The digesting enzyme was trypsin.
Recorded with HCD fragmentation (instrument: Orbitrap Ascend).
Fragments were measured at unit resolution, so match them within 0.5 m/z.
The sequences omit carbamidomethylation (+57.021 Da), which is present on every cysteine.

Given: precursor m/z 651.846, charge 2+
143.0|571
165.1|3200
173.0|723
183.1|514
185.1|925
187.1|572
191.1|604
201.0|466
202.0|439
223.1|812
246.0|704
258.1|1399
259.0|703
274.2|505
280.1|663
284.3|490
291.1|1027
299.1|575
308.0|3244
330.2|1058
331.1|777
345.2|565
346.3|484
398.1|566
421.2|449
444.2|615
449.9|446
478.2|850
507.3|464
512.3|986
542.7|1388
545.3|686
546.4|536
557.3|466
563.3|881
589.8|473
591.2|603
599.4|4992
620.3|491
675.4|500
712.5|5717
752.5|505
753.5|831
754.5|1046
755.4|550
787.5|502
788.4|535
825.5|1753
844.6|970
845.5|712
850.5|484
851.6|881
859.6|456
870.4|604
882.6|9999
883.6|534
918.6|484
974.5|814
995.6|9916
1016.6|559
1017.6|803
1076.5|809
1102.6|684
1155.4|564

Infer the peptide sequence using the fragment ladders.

The neutral mass is 1301.677 Da for the 2+ precursor at m/z 651.846.

From a start of water plus a proton (19.018), the y ions read from the C-terminal end:
y(n) 185.1: +166.1 = a gap (residues unknown)
y(n) 299.1: +114.0 = N
y(n) 398.1: +99.0 = V
y(n) 512.3: +114.2 = N
y(n) 599.4: +87.1 = S
y(n) 712.5: +113.1 = L/I
y(n) 825.5: +113.0 = L/I
y(n) 882.6: +57.1 = G
y(n) 995.6: +113.0 = L/I
Beyond the last y ion, up to the whole peptide (MH+): 307.1 = maybe C(+57.02) + F, or C(+57.02) + M(+15.99); order not shown

The b-ion series, read from the N-terminus, with a start of 1.007 (one proton):
b2 308.0: +307.0 = maybe C(+57.02) + F, or C(+57.02) + M(+15.99); order not shown
b3 421.2: +113.2 = L/I
b4 478.2: +57.0 = G
b5 591.2: +113.0 = L/I

Partial sequence: [307.0]LGLLSNVN[166.1]. Mass does not tell L from I, so L stands for either.

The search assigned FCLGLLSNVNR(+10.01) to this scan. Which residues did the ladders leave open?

FC(+57.02) weighs 307.099, for the gap of 307.0.
R(+10.01) weighs 166.109, for the gap of 166.1.
Whole peptide: calculated 1301.679 Da, measured 1301.677.

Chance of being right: 0.99
Explained peaks:
- 185.1: y1
- 280.1: a2
- 291.1: b2-NH3 or y5-H2O^2+
- 299.1: y2
- 308.0: b2
- 398.1: y3
- 421.2: b3
- 478.2: b4
- 512.3: y4
- 563.3: a5
- 591.2: b5
- 599.4: y5
- 712.5: y6
- 825.5: y7
- 882.6: y8
- 883.6: y8 M+1
- 995.6: y9